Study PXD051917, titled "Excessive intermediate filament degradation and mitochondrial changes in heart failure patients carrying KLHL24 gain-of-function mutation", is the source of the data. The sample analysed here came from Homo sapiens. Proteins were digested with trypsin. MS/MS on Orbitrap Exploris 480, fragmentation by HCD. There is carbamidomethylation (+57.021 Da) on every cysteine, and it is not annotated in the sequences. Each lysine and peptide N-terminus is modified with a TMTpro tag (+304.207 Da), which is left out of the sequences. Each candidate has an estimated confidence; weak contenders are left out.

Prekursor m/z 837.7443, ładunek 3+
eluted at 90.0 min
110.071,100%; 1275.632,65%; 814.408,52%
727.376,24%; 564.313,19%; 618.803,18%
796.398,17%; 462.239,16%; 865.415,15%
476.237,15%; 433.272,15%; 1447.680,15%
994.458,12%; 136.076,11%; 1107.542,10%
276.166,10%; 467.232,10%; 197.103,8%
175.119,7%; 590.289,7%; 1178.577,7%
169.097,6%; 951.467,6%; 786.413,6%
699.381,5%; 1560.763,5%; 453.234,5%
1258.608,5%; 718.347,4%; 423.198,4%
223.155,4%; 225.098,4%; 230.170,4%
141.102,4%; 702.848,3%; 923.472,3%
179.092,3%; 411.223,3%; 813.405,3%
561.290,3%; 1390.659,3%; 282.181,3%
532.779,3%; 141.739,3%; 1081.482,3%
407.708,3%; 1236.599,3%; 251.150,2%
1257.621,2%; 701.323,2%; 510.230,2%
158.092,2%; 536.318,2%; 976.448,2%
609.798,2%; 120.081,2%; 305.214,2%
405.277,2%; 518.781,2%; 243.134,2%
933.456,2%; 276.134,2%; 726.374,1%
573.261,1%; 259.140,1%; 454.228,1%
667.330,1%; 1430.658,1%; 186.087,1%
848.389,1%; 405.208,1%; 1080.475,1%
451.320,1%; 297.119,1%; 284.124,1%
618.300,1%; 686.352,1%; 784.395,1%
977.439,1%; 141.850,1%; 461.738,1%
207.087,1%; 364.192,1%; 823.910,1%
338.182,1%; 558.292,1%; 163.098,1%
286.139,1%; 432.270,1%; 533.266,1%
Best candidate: QMYSHIGDPALEFQGQETR (confidence 0.99)
Formula: C103[13C]7H168N28[15N]2O35S
Calculated mass: 2510.2185 Da
Share of listed intensity explained: 91%
Cleavages seen: 18 of 18
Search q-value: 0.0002
Protein: Isoform 6 of Titin (TTN, Q8WZ42-6)
Position in protein: 4620-4638
Order taken from the database: none
Fragment ions: 175.12 = y1; 276.17 = y2; 405.21 = y3; 533.27 = y4; 590.29 = y5; 718.35 = y6; 865.42 = y7; 994.46 = y8; 1107.54 = y9; 1178.58 = y10; 1275.63 = y11; 1390.66 = y12; 1447.68 = y13; 1560.76 = y14; 433.27 = b1; 564.31 = b2; 727.38 = b3; 814.41 = b4; 951.47 = b5; 476.24 = b5(2+); 532.78 = b6(2+); 561.29 = b7(2+); 1236.60 = b8; 618.80 = b8(2+); 667.33 = b9(2+); 702.85 = b10(2+); 823.91 = b12(2+); 158.09 = y1-NH3; 259.14 = y2-NH3; 573.26 = y5-NH3; 701.32 = y6-NH3; 848.39 = y7-NH3; 976.45 = y8-H2O; 977.44 = y8-NH3; 1257.62 = y11-H2O; 1258.61 = y11-NH3; 1430.66 = y13-NH3; 796.40 = b4-H2O; 933.46 = b5-H2O; 467.23 = b5-H2O(2+); 609.80 = b8-H2O(2+); 405.28 = a1; 536.32 = a2; 699.38 = a3; 786.41 = a4; 923.47 = a5; 141.10 = internal PA-CO; 169.10 = internal PA; 186.09 = internal QG; 197.10 = internal SH-CO; 207.09 = internal SH-H2O; 223.16 = internal HI-CO; 225.10 = internal SH; 243.13 = internal LE; 251.15 = internal HI; 276.13 = internal FQ; 282.18 = internal PAL; 284.12 = internal DPA; 286.14 = internal IGD; 338.18 = internal SHI; 411.22 = internal PALE; 423.20 = internal HIGD; 558.29 = internal PALEF; 686.35 = internal PALEFQ; 110.07 = immonium H; 120.08 = immonium F; 136.08 = immonium Y; 305.21 = cleaved tag